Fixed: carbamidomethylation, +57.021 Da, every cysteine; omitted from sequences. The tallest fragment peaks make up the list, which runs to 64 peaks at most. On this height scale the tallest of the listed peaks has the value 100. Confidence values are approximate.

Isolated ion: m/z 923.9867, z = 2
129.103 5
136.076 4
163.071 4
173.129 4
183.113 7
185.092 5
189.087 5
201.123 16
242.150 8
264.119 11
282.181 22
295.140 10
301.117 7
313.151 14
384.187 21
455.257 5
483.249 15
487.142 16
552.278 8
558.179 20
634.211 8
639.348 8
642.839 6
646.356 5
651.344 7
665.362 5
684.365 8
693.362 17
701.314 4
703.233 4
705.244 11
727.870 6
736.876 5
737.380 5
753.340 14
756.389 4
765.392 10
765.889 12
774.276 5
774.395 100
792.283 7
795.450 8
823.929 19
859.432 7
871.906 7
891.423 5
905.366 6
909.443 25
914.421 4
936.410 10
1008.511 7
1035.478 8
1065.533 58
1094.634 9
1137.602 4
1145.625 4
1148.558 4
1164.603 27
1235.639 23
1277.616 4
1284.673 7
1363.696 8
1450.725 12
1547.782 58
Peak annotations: y2 +SG 163.071, y3 +T 264.119, y8 753.340, y9 +R 909.443, y10 +V 1008.511, y11 +G 1065.533, y12 +V 1164.603, y13 +A 1235.639, y14 +Q 1363.696, y15 +S 1450.725, y16 +P 1547.782, y16^2+ 774.395, y17^2+ +V 823.929, b2 +IS 201.123, b11 1094.634, y16-H2O^2+ 765.392, y16-NH3^2+ 765.889, b2-H2O 183.113, b3-H2O 282.181, b7-H2O 665.362, a2 173.129, int. PS 185.092, int. TS 189.087, int. PSQ-H2O 295.140, int. PSQ 313.151, int. PSQA 384.187
Proposed peptides:
#1 ISVPSQAVGVRPSASFTSG - 0.99
Molecular formula: C80H131N23O27; Calculated monoisotopic mass: 1845.9585 Da; Share of listed intensity explained: 65%; Cleavages seen: 12 of 18; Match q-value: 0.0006; Peptide ends: one end was not made by the enzyme; Order not shown by the fragments: I1-S2, P12-F16, S18-G19

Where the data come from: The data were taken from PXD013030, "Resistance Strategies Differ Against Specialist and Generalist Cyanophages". Sample conditions: organism: Synechococcus; treatment: cyanophage infection. The protein sample was treated with trypsin for digestion. Instrument = Q Exactive; fragmentation = HCD.